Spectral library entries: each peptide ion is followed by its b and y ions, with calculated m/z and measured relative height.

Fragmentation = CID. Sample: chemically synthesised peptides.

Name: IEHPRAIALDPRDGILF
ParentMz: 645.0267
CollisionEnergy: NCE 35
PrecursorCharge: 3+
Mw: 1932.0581
ions:
  243.134: 2  # b2
  279.170: 4  # y2
  380.193: 9  # b3
  409.232: 7  # y7^2+
  444.756: 8  # b8^2+
  501.298: 9  # b9^2+
  523.287: 1  # y9^2+
  558.812: 51  # b10^2+
  564.303: 33  # y5
  607.338: 2  # b11^2+
  633.347: 5  # b5
  742.902: 2  # b13^2+
  771.413: 2  # b14^2+
  777.444: 16  # y14^2+
  817.468: 58  # b7
  827.955: 51  # b15^2+
  845.973: 25  # y15^2+
  884.497: 100  # b16^2+
  888.505: 4  # b8
  910.494: 3  # y16^2+
  932.484: 4  # y8
  1045.568: 2  # y9
  1116.605: 21  # y10

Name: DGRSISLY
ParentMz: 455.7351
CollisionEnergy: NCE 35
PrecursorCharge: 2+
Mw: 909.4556
ions:
  173.056: 2  # b2
  182.081: 51  # y1
  295.165: 13  # y2
  329.157: 2  # b3
  365.198: 13  # b7^2+
  382.197: 8  # y3
  529.273: 18  # b5
  582.313: 1  # y5
  616.305: 15  # b6
  729.389: 100  # b7

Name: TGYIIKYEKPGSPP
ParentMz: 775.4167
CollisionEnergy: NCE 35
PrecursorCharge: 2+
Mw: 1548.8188
ions:
  300.155: 2  # y3
  322.140: 27  # b3
  357.177: 2  # y4
  420.237: 1  # b7^2+
  435.224: 31  # b4
  437.719: 2  # y8^2+
  454.230: 18  # y5
  484.758: 1  # b8^2+
  501.766: 7  # y9^2+
  548.308: 21  # b5
  548.805: 6  # b9^2+
  558.308: 10  # y10^2+
  582.325: 20  # y6
  597.332: 3  # b10^2+
  614.850: 8  # y11^2+
  625.843: 5  # b11^2+
  669.359: 8  # b12^2+
  676.403: 7  # b6
  696.382: 11  # y12^2+
  711.367: 47  # y7
  717.885: 100  # b13^2+
  724.893: 11  # y13^2+
  839.466: 19  # b7
  874.430: 65  # y8
  968.509: 22  # b8
  1002.525: 53  # y9
  1096.604: 16  # b9
  1115.609: 25  # y10
  1193.656: 4  # b10
  1228.694: 3  # y11
  1250.678: 6  # b11
  1337.710: 51  # b12
  1434.763: 3  # b13

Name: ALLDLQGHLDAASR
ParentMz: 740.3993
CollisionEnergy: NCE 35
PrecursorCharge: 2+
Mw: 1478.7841
ions:
  262.151: 4  # y2
  298.213: 4  # b3
  333.188: 5  # y3
  385.201: 3  # y7^2+
  404.225: 32  # y4
  413.239: 20  # b4
  424.735: 3  # b8^2+
  477.741: 2  # y9^2+
  481.277: 5  # b9^2+
  519.252: 27  # y5
  526.324: 10  # b5
  534.283: 30  # y10^2+
  538.790: 1  # b10^2+
  574.309: 10  # b11^2+
  591.797: 20  # y11^2+
  609.828: 4  # b12^2+
  632.336: 31  # y6
  648.339: 73  # y12^2+
  653.344: 2  # b13^2+
  654.382: 9  # b6
  704.881: 8  # y13^2+
  711.404: 9  # b7
  769.395: 31  # y7
  826.417: 100  # y8
  848.462: 16  # b8
  954.475: 43  # y9
  961.547: 16  # b9
  1067.559: 17  # y10
  1076.573: 29  # b10
  1147.611: 6  # b11
  1182.586: 16  # y11
  1218.648: 8  # b12
  1295.670: 5  # y12
  1305.680: 3  # b13

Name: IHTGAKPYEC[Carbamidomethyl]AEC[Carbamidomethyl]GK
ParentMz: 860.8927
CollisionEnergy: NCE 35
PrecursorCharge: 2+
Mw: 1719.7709
ions:
  251.150: 5  # b2
  352.198: 7  # b3
  364.165: 8  # y3
  434.737: 4  # b8^2+
  480.257: 9  # b5
  493.208: 2  # y4
  564.245: 4  # y5
  608.352: 13  # b6
  614.793: 2  # b11^2+
  679.314: 2  # b12^2+
  685.297: 2  # y12^2+
  705.404: 1  # b7
  724.275: 9  # y6
  735.821: 36  # y13^2+
  759.329: 5  # b13^2+
  787.840: 7  # b14^2+
  804.351: 17  # y14^2+
  853.318: 7  # y7
  997.510: 6  # b9
  1016.381: 3  # y8
  1113.434: 100  # y9
  1157.541: 3  # b10
  1228.578: 5  # b11
  1241.529: 17  # y10
  1312.566: 4  # y11
  1357.620: 12  # b12
  1369.588: 16  # y12
  1470.635: 23  # y13
  1517.651: 2  # b13

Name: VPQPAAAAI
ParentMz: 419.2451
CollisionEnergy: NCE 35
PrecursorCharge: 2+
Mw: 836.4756
ions:
  132.102: 16  # y1
  203.139: 13  # y2
  274.176: 7  # y3
  325.187: 5  # b3
  345.213: 9  # y4
  493.277: 6  # b5
  513.303: 7  # y6
  564.314: 17  # b6
  635.351: 22  # b7
  706.388: 100  # b8

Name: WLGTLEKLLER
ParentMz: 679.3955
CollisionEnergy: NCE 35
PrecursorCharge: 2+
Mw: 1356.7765
ions:
  300.171: 7  # b2
  304.162: 5  # y2
  357.192: 4  # b3
  417.246: 10  # y3
  450.779: 3  # y7^2+
  458.240: 3  # b4
  501.303: 4  # y8^2+
  527.818: 2  # b9^2+
  530.330: 100  # y4
  571.324: 3  # b5
  586.356: 22  # y10^2+
  592.340: 2  # b10^2+
  658.425: 28  # y5
  700.366: 3  # b6
  787.467: 28  # y6
  828.461: 3  # b7
  900.551: 24  # y7
  941.545: 5  # b8
  1001.599: 9  # y8
  1054.630: 5  # b9
  1058.620: 78  # y9
  1171.704: 4  # y10
  1183.672: 14  # b10

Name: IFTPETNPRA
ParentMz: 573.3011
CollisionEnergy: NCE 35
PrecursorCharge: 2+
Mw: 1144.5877
ions:
  261.160: 26  # b2
  343.209: 8  # y3
  344.175: 1  # y6^2+
  362.207: 52  # b3
  392.701: 30  # y7^2+
  443.225: 82  # y8^2+
  457.252: 5  # y4
  459.260: 1  # b4
  516.759: 7  # y9^2+
  528.777: 32  # b9^2+
  558.299: 8  # y5
  588.303: 1  # b5
  687.342: 3  # y6
  689.350: 2  # b6
  784.395: 100  # y7
  803.393: 3  # b7
  885.442: 49  # y8

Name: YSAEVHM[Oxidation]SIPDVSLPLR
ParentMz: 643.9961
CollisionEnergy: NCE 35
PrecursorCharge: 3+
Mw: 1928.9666
ions:
  385.256: 9  # y3
  448.764: 100  # y8^2+
  461.192: 2  # b8^2+
  498.340: 5  # y4
  505.306: 1  # y9^2+
  517.734: 22  # b9^2+
  566.261: 2  # b10^2+
  585.372: 16  # y5
  622.339: 3  # y11^2+
  623.774: 3  # b11^2+
  673.308: 6  # b12^2+
  684.440: 8  # y6
  690.869: 2  # y12^2+
  716.824: 3  # b13^2+
  740.403: 2  # y13^2+
  773.366: 3  # b14^2+
  799.467: 5  # y7
  804.924: 2  # y14^2+
  840.443: 8  # y15^2+
  878.435: 1  # b16^2+
  896.520: 52  # y8
  921.377: 3  # b8
  1034.461: 36  # b9

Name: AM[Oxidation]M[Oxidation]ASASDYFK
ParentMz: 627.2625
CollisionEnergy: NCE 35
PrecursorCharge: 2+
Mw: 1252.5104
ions:
  219.080: 20  # b2
  294.181: 8  # y2
  330.155: 2  # y5^2+
  366.115: 17  # b3
  409.190: 7  # y7^2+
  437.152: 20  # b4
  457.245: 16  # y3
  518.226: 18  # y9^2+
  524.184: 11  # b5
  572.271: 13  # y4
  591.744: 33  # y10^2+
  595.221: 77  # b6
  659.304: 33  # y5
  682.253: 4  # b7
  730.341: 32  # y6
  797.280: 7  # b8
  817.373: 80  # y7
  888.410: 53  # y8
  960.344: 9  # b9
  1035.445: 100  # y9
  1107.412: 9  # b10

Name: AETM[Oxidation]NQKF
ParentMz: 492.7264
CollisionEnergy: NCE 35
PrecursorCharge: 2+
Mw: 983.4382
ions:
  166.086: 24  # y1
  201.087: 41  # b2
  294.181: 21  # y2
  302.135: 7  # b3
  392.687: 64  # y6^2+
  410.187: 48  # b7^2+
  422.240: 45  # y3
  449.170: 15  # b4
  457.208: 10  # y7^2+
  536.283: 17  # y4
  563.213: 5  # b5
  683.318: 14  # y5
  691.272: 32  # b6
  784.366: 100  # y6
  819.367: 36  # b7

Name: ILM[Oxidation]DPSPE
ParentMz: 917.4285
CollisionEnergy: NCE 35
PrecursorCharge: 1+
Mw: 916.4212
ions:
  332.145: 4  # y3
  374.211: 4  # b3
  429.198: 48  # y4
  489.238: 26  # b4
  544.225: 23  # y5
  586.291: 7  # b5
  673.323: 100  # b6
  691.260: 27  # y6
  770.375: 10  # b7
  804.344: 4  # y7

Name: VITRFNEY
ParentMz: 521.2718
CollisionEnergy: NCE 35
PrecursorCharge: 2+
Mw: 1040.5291
ions:
  182.081: 35  # y1
  213.160: 28  # b2
  311.124: 6  # y2
  314.207: 3  # b3
  425.167: 4  # y3
  430.735: 33  # b7^2+
  470.309: 11  # b4
  471.738: 6  # y7^2+
  572.235: 4  # y4
  617.377: 6  # b5
  728.336: 6  # y5
  731.420: 21  # b6
  829.384: 100  # y6
  860.462: 74  # b7
  942.468: 1  # y7